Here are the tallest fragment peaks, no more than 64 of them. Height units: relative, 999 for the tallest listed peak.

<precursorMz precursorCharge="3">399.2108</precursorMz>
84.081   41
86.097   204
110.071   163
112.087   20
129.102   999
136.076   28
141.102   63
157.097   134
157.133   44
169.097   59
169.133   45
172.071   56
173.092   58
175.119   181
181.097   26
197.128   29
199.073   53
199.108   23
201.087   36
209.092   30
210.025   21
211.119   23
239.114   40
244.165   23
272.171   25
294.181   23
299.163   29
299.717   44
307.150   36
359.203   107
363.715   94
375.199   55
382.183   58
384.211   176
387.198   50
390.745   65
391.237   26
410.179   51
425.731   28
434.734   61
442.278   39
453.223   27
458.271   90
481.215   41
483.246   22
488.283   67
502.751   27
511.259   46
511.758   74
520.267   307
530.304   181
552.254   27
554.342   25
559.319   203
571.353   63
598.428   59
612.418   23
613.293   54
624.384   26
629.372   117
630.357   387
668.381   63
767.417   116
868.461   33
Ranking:
- GVGNTHAALAER (0.99)
Precursor mass error: +0.0 ppm
Intensity explained: 65%
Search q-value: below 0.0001
Organism: Pseudomonas aeruginosa
Neutral mass: 1194.611 Da
Peak identities:
86.097 → L/I immonium
110.071 → H immonium
112.087 → R-NH3 immonium
129.102 → a2+
157.097 → b2+
172.071 → internal-GN
173.092 → internal-AE-CO
175.119 → y1+
201.087 → internal-AE
211.119 → internal-TH-CO
239.114 → internal-TH
375.199 → y3+
384.211 → y7++
410.179 → internal-GNTH
425.731 → y8-H2O++
434.734 → y8++
483.246 → y9-NH3++
488.283 → y4+
511.259 → b11++
511.758 → y10-NH3++
520.267 → y10++
559.319 → y5+
630.357 → y6+
767.417 → y7+
868.461 → y8+

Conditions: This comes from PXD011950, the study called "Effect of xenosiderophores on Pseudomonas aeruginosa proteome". The biological material was derived from Pseudomonas aeruginosa PAO1. Sample conditions: strain: PAO1; material: cell lysate; medium: iron-starvation medium. Digest: trypsin. Instrument | Q Exactive.